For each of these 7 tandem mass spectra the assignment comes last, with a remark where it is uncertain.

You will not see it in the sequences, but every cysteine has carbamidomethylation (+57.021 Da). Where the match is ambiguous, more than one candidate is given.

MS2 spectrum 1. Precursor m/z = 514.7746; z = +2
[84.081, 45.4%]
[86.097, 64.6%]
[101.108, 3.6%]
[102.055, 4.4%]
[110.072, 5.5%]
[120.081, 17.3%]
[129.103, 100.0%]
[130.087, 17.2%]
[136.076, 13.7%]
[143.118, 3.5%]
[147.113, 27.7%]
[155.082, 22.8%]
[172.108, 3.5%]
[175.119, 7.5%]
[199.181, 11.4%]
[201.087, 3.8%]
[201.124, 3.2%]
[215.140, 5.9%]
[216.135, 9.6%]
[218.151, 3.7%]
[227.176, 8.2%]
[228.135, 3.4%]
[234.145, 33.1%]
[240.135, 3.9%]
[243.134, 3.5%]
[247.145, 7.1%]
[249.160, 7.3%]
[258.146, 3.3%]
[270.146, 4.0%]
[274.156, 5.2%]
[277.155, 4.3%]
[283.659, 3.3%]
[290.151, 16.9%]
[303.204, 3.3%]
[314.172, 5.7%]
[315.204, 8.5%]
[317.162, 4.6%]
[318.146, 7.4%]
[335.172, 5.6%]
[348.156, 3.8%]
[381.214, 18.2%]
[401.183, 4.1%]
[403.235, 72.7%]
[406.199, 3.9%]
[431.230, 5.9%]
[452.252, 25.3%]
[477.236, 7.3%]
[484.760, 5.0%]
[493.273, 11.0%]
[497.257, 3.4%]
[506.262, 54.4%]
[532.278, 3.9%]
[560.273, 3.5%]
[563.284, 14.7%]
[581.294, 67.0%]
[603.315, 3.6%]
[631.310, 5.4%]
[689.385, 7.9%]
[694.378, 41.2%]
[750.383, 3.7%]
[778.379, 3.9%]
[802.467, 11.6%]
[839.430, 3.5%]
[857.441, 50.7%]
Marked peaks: no assignments
Interpretation: no confident match
Observed mass: 1027.535 Da

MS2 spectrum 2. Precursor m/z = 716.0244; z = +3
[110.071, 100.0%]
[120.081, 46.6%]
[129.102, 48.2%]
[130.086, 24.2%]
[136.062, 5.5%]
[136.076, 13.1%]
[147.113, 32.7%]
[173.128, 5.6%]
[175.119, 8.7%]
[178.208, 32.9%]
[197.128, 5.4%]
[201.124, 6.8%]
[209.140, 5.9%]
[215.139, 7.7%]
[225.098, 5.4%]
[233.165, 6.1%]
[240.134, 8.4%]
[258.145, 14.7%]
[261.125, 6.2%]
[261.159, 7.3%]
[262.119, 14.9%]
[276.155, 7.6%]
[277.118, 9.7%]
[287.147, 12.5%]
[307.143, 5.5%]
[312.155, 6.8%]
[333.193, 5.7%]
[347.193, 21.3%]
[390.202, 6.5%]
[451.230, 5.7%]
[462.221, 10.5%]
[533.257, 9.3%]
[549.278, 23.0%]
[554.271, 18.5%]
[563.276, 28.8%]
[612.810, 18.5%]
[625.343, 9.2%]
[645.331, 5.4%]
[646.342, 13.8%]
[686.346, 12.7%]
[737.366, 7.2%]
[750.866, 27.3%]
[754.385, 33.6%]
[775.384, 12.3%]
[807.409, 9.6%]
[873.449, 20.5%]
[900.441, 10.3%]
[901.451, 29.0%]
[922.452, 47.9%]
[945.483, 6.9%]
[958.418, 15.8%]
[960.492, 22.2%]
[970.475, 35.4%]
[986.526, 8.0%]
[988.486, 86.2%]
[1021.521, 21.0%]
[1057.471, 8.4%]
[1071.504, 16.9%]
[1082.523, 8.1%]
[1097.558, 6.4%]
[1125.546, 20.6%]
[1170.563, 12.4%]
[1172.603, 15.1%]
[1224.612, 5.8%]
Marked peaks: 147.113 y1 | 276.155 y2 | 347.193 y3 | 462.221 y4 | 533.257 y5 | 646.342 y6 | 775.384 y7 | 922.452 y8 | 1021.521 y9 | 625.343 b5 | 754.385 b6 | 901.451 b7 | 451.230 b7++ | 988.486 b8 | 1125.546 b9 | 563.276 b9++ | 1224.612 b10 | 612.810 b10++ | 686.346 b11++ | 750.866 b12++ | 807.409 b13++ | 900.441 b15++ | 129.102 y1-H2O | 130.086 y1-NH3 | 258.145 y2-H2O | 873.449 y15-H2O++ | 737.366 b6-NH3 | 970.475 b8-H2O | 554.271 b9-H2O++ | 960.492 a8 | 1097.558 a9 | 225.098 internal-SH | 277.118 internal-EF | 390.202 internal-LEF | 110.071 H immonium | 120.081 F immonium
Interpretation: [+42.0106]-SRPQ[+0.9840]LEFSHVFELADAEK (prob. 0.90)
Bond coverage: 13 of 17
Observed mass: 2145.051 Da
Order not shown by the fragments: S1-L5

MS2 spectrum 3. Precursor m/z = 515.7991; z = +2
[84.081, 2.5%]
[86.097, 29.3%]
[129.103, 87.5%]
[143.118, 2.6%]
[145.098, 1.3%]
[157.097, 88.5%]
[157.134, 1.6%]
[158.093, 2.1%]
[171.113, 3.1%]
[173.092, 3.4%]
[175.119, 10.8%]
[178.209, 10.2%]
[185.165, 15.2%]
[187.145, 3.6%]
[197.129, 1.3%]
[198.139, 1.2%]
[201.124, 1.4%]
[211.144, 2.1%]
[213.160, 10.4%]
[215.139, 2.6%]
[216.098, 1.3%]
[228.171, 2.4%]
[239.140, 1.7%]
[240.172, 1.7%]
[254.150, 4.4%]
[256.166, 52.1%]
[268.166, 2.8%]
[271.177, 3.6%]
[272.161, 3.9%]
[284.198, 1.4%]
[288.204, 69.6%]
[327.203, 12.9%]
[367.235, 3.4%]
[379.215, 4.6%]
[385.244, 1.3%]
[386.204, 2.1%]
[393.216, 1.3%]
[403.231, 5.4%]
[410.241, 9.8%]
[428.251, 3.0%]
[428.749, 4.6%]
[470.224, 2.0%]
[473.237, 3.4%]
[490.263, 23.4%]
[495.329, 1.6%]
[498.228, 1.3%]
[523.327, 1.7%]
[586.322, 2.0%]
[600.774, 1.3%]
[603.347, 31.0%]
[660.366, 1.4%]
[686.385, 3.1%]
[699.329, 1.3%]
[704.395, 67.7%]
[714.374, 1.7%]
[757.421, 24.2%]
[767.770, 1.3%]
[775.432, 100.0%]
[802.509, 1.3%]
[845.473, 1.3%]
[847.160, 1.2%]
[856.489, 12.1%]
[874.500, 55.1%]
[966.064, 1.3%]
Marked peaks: 175.119 y1 | 288.204 y2 | 403.231 y3 | 490.263 y4 | 603.347 y5 | 704.395 y6 | 775.432 y7 | 874.500 y8 | 158.093 y1-NH3 | 271.177 y2-NH3 | 386.204 y3-NH3 | 473.237 y4-NH3 | 586.322 y5-NH3 | 686.385 y6-H2O | 757.421 y7-H2O | 379.215 y7-H2O++ | 856.489 y8-H2O | 428.749 y8-H2O++ | 143.118 internal-VA-CO | 145.098 internal-AT-CO | 171.113 internal-VA | 173.092 internal-AT | 187.145 internal-TI-CO | 197.129 internal-TI-H2O | 201.124 internal-IS | 215.139 internal-TI | 254.150 internal-VAT-H2O | 272.161 internal-VAT | 385.244 internal-VATI | 86.097 L/I immonium
Interpretation: [+42.0106]-IVATISDLR with an M+1 precursor (prob. 0.90)
Bond coverage: 8 of 8
Observed mass: 1029.584 Da (M+1 peak)
Order not shown by the fragments: none

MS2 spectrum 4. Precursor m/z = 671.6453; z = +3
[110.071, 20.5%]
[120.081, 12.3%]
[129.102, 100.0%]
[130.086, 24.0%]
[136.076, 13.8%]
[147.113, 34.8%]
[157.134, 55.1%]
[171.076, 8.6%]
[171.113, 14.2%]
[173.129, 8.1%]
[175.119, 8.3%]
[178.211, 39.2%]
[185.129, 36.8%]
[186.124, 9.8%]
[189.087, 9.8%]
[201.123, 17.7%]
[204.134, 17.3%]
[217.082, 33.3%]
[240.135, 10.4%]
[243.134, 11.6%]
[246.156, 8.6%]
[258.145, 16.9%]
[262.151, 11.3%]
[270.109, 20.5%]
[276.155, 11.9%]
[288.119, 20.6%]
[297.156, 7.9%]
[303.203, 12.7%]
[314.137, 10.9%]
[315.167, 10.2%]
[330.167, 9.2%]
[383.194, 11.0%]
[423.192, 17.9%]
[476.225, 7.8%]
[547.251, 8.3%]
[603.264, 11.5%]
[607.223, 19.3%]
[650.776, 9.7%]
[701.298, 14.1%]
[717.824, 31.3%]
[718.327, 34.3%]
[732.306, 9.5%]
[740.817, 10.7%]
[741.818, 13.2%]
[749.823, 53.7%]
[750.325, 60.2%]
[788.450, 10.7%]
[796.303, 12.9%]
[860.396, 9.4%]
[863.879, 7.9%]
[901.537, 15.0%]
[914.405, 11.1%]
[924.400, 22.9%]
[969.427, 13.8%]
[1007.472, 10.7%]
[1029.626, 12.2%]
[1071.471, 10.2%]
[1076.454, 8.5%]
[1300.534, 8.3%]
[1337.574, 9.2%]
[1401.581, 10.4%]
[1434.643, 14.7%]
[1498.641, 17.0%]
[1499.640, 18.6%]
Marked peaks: 147.113 y1 | 276.155 y2 | 423.192 y3 | 796.303 y6 | 924.400 y7 | 1071.471 y8 | 1300.534 y10 | 650.776 y10++ | 1401.581 y11 | 701.298 y11++ | 1498.641 y12 | 749.823 y12++ | 863.879 y14++ | 914.405 y15++ | 185.129 b2 | 129.102 y1-H2O | 130.086 y1-NH3 | 258.145 y2-H2O | 603.264 y5-CH4SO | 732.306 y6-CH4SO | 860.396 y7-CH4SO | 1007.472 y8-CH4SO | 1337.574 y11-CH4SO | 1434.643 y12-CH4SO | 717.824 y12-CH4SO++ | 740.817 y12-H2O++ | 383.194 b4-H2O | 157.134 a2 | 270.109 internal-ATD-H2O | 288.119 internal-ATD | 314.137 internal-PTD | 330.167 internal-TDL | 120.081 F immonium | 718.327 y12-CH4SO++ M+1 | 750.325 y12++ M+1 | 1499.640 y12 M+1
Interpretation: LATDLPTDNFKEEDM[+15.9949]EK with an M+1 precursor (prob. 0.99)
Bond coverage: 11 of 16
Observed mass: 2011.914 Da (M+1 peak)
Order not shown by the fragments: L1-A2, D4-L5, D8-N9, E12-D14

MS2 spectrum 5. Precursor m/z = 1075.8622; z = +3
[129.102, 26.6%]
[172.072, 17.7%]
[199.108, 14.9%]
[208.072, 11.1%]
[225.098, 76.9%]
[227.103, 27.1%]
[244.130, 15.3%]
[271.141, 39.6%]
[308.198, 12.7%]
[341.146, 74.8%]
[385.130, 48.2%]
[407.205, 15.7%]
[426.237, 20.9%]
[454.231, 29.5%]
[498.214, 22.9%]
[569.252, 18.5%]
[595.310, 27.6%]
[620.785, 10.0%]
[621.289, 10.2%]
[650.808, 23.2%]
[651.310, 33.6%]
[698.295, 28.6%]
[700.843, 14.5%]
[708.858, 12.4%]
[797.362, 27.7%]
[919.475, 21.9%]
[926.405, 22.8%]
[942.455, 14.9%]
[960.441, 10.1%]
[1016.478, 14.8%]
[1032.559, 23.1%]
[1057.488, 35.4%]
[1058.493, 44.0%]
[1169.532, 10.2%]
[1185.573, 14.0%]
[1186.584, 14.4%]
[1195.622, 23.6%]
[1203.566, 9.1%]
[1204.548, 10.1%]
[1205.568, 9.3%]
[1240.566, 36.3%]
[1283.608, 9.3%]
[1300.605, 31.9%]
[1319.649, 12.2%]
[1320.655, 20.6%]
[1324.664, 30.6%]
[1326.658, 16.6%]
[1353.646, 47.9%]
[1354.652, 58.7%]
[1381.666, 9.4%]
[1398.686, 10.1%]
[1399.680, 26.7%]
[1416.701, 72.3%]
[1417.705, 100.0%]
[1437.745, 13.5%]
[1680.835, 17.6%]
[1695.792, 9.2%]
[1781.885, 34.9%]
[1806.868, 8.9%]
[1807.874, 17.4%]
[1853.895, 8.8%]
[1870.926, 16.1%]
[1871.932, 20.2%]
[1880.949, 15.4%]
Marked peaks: no assignments
Interpretation: no peptide assigned
Observed mass: 3224.565 Da

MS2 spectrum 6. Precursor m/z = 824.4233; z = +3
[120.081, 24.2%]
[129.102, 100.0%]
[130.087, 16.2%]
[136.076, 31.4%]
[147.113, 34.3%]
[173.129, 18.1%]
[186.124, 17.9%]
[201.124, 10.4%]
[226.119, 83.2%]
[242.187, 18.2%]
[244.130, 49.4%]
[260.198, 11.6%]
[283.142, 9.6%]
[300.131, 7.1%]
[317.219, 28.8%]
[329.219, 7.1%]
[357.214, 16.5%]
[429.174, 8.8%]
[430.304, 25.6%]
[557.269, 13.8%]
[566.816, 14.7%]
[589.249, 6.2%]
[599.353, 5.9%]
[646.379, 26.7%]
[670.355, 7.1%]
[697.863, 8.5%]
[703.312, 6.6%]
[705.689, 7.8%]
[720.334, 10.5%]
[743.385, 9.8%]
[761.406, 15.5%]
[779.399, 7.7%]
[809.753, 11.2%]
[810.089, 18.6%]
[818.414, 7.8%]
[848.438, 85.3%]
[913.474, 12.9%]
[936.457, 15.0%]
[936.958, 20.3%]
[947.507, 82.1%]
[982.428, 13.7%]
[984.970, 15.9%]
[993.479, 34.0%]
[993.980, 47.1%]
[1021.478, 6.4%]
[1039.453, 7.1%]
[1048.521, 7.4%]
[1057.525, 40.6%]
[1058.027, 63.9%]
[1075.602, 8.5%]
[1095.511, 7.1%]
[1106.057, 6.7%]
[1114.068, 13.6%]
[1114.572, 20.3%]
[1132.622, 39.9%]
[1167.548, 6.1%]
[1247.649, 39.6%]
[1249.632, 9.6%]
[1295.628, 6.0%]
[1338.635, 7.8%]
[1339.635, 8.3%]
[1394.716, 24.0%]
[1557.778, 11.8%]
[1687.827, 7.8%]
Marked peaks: no assignments
Interpretation: no confident match
Observed mass: 2470.248 Da

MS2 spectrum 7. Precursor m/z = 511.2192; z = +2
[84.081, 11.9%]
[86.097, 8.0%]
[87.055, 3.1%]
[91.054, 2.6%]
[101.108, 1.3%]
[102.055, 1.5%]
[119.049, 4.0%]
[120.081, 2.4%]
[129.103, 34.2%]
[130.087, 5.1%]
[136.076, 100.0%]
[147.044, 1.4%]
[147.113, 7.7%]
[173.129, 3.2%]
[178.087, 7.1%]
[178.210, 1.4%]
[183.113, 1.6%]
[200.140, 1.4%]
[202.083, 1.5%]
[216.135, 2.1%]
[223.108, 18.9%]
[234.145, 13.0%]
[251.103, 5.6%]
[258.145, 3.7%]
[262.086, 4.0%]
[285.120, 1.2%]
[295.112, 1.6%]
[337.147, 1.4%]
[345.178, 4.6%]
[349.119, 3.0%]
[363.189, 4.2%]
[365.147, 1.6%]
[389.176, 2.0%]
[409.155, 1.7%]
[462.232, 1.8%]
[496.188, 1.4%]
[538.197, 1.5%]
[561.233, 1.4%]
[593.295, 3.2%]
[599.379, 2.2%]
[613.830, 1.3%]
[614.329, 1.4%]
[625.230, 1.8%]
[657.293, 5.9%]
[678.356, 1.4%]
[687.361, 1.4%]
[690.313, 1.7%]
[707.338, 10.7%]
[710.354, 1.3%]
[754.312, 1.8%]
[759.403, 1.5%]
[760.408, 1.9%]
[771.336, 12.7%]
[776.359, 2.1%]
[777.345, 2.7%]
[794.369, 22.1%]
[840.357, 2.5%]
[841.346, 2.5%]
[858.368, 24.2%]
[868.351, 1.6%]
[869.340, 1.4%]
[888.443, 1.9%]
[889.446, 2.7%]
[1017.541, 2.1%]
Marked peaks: 147.113 y1 | 234.145 y2 | 363.189 y3 | 657.293 y5 | 771.336 y6 | 858.368 y7 | 251.103 b2 | 365.147 b3 | 129.103 y1-H2O | 130.087 y1-NH3 | 216.135 y2-H2O | 345.178 y3-H2O | 593.295 y5-CH4SO | 707.338 y6-CH4SO | 754.312 y6-NH3 | 794.369 y7-CH4SO | 840.357 y7-H2O | 841.346 y7-NH3 | 223.108 a2 | 202.083 internal-SN | 262.086 internal-NM[+15.9949] | 295.112 internal-M[+15.9949]F | 349.119 internal-SNM[+15.9949] | 409.155 internal-NM[+15.9949]F | 496.188 internal-SNM[+15.9949]F | 538.197 internal-NM[+15.9949]FE | 84.081 K-NH3 immonium | 87.055 N immonium | 101.108 K immonium | 102.055 E immonium | 120.081 F immonium | 136.076 Y immonium
Interpretation: YSNM[+15.9949]FESK (prob. 0.99)
Bond coverage: 6 of 7
Observed mass: 1020.424 Da
Order not shown by the fragments: M4-F5

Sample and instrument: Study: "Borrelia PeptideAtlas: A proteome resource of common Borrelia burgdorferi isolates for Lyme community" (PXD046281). Derived from Borreliella burgdorferi.